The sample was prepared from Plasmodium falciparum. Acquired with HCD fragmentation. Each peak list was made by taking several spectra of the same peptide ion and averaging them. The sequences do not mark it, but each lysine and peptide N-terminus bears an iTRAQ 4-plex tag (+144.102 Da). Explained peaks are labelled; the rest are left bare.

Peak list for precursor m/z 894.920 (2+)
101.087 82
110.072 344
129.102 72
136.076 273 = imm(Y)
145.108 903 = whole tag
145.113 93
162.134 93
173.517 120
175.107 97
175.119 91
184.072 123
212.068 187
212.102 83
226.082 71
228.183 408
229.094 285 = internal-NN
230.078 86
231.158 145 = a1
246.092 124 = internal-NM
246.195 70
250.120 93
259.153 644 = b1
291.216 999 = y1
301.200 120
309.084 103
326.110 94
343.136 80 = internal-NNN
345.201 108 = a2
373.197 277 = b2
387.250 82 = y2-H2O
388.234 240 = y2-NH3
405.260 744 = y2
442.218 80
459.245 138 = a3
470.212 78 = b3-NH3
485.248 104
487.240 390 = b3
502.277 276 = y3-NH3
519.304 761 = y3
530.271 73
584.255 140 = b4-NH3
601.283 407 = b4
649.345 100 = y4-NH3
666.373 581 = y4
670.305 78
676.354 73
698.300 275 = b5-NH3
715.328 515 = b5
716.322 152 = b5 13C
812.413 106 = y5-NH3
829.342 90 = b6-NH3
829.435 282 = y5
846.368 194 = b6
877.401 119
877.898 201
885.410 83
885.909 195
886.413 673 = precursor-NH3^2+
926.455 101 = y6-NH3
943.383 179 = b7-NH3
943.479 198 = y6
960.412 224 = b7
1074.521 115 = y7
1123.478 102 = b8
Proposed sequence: NNNNNMNYFNNK
Probability correct: 0.99
Not ruled out: -
Mods: only the fixed ones; Bonds covered: 11 of 11; Order not shown by the fragments: none